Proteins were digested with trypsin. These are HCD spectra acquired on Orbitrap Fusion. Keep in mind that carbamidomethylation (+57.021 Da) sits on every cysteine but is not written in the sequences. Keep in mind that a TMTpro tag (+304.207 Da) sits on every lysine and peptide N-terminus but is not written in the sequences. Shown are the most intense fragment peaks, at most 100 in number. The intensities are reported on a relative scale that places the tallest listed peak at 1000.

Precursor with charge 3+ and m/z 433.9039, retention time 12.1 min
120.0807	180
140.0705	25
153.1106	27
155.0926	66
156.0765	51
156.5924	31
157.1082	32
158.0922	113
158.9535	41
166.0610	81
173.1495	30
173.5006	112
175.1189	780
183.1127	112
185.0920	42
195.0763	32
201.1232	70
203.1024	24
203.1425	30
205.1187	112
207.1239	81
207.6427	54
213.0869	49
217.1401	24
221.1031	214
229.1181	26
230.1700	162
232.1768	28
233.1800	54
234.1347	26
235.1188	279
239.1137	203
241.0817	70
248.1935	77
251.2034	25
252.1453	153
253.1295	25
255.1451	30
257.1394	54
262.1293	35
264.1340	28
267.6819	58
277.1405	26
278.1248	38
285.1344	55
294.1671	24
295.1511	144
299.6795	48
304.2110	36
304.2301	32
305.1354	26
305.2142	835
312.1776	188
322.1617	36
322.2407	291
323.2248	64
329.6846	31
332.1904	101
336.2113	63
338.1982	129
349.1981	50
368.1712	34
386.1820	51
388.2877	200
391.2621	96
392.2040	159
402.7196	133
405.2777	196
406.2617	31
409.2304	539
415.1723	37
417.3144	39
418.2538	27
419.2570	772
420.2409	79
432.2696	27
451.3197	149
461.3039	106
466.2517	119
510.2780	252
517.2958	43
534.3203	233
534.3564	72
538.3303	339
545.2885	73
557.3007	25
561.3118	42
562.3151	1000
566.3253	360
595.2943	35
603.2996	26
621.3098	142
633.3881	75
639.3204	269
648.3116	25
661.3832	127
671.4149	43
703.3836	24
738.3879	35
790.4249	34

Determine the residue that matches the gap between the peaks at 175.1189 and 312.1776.
With a residue mass of 137.0589, histidine (H) matches the gap of 137.0587.

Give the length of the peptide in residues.
Peptide length = 8 residues.

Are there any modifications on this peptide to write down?
No modification to report.

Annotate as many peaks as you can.
175.1189: y_1; 312.1776: y_2; 156.5924: y_2++; 409.2304: y_3; 205.1187: y_3++; 510.2780: y_4; 639.3204: y_5; 738.3879: y_6; 562.3151: b_2; 661.3832: b_3; 790.4249: b_4; 157.1082: y_1-H2O; 158.0922: y_1-NH3; 294.1671: y_2-H2O; 295.1511: y_2-NH3; 392.2040: y_3-NH3; 621.3098: y_5-H2O; 545.2885: b_2-NH3; 405.2777: a_1; 534.3203: a_2; 633.3881: a_3; 305.2142: tag ion

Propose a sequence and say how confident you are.
QEVETPHR
Estimated confidence: 0.99

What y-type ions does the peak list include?
y1, y2, y3, y4, y5 and y6.

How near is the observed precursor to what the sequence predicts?
Calculation gives m/z 433.9041, hence an error of -0.4 ppm.

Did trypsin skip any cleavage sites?
No site was missed.

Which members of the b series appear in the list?
b2, b3 and b4.